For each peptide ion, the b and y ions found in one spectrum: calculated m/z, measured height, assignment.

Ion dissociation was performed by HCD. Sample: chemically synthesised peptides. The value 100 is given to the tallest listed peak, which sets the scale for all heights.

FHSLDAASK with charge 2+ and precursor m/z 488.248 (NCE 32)
147.113 15 y1+
234.145 31 y2+
285.135 100 b2+
305.182 11 y3+
372.167 9 b3+
376.219 22 y4+
414.714 69 y8++
485.251 1 b4+
491.246 10 y5+
600.278 5 b5+
604.330 13 y6+
671.315 7 b6+
691.362 95 y7+
742.352 6 b7+
828.421 5 y8+
829.384 3 b8+

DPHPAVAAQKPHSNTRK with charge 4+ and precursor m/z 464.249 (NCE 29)
147.113 2 y1+
213.087 3 b2+
259.622 3 b5++
303.172 9 y5++
323.186 1 y8+++
344.674 1 b7++
350.146 11 b3+
365.872 1 y9+++
371.701 3 y6++
389.551 9 y10+++
404.262 2 y3+
413.230 13 y11+++
420.228 16 y7++
446.253 3 y12+++
469.932 2 y13+++
484.275 11 y8++
502.283 100 y14+++
518.236 13 b5+
518.305 2 y4+
547.969 14 y15+++
548.305 26 y9++
583.823 47 y10++
605.337 10 y5+
617.304 13 b6+
619.342 62 y11++
668.876 21 y12++
688.341 6 b7+
704.394 13 y13++
742.395 3 y6+
752.921 5 y14++
839.448 24 y7+
967.543 2 y8+

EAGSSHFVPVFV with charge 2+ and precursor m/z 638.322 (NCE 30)
118.086 13 y1+
265.155 100 y2+
408.188 5 b8++
456.714 31 b9++
461.276 19 y4+
506.248 4 b10++
569.231 8 b6+
716.300 30 b7+
815.368 78 b8+
912.421 9 b9+
1011.489 75 b10+
1158.558 7 b11+

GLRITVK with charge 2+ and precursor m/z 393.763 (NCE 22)
147.113 62 y1+
171.113 2 b2+
246.181 10 y2+
271.176 5 b5++
320.711 1 b6++
327.214 5 b3+
347.229 2 y3+
440.298 4 b4+
460.313 3 y4+
541.346 32 b5+
616.414 3 y5+
640.414 100 b6+

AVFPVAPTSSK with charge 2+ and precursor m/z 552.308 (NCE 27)
171.113 26 b2+
318.181 10 b3+
393.721 100 y8++
415.234 3 b4+
467.256 82 y9++
519.277 17 y5+
590.314 19 y6+
689.383 15 y7+
786.436 72 y8+
933.504 13 y9+

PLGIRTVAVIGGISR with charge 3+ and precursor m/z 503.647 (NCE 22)
211.144 12 b2+
301.685 20 y6++
351.219 3 y7++
369.237 8 b7++
404.756 23 b8++
432.257 18 y4+
454.290 56 b9++
489.278 100 y5+
510.832 33 b10++
539.343 11 b11++
567.853 3 b12++
602.362 33 y6+
649.899 79 y13++
701.430 6 y7+
706.441 23 y14++
737.467 3 b7+
772.468 3 y8+
808.504 20 b8+
907.572 45 b9+

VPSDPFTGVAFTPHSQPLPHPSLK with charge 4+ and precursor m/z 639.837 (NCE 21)
399.187 17 b4+
552.967 33 y15+++
643.309 17 b6+
669.370 50 y12++
678.393 67 y6+
719.894 33 y13++
720.053 33 y20+++
793.428 83 y14++
801.378 67 b8+
828.946 100 y15++
834.904 50 b16++
900.446 33 b9+
906.991 17 y17++